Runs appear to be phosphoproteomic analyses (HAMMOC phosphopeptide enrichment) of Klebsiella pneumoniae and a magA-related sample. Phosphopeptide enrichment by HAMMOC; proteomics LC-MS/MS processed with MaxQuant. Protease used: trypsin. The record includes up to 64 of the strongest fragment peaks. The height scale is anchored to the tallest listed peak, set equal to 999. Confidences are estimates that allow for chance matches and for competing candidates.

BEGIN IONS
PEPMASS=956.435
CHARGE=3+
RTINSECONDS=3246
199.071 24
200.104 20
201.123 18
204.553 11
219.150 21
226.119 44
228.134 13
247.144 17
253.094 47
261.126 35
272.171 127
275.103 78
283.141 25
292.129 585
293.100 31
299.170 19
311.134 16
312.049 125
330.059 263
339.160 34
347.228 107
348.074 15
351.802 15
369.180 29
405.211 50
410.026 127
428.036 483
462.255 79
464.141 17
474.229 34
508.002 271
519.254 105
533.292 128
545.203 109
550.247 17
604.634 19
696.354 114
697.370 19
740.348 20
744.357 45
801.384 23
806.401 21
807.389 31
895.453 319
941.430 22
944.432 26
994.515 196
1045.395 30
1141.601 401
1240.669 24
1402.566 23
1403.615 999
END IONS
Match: YQLNPQGM[Oxidation]DTSNM[Oxidation]DVFVAQYADTVK (prob. 99%)
Calculated mass: 2866.2790 Da; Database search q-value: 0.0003; Precursor neutral mass: 2866.283 Da; Order taken from the database: Y1-Q2, P5-Q6, M8-D14, V15-F16, A18-Q19, T23-K25
Peak annotations:
- 200.104: int AQ
- 201.123: int TV
- 219.150: int VF-CO
- 226.119: int PQ
- 228.134: int LN
- 247.144: int VF
- 275.103: b2-NH3+
- 283.141: int PQG
- 292.129: b2+
- 299.170: int VAQ
- 347.228: y3+
- 405.211: b3+
- 462.255: y4+
- 464.141: int SNM[Oxidation]D
- 519.254: b4+
- 533.292: y5+
- 545.203: int PQGM[Oxidation]D
- 696.354: y6+
- 744.357: b6+
- 801.384: b7+
- 806.401: y7-H2O+
- 807.389: y7-NH3+
- 895.453: y8+
- 994.515: y9+
- 1240.669: y11+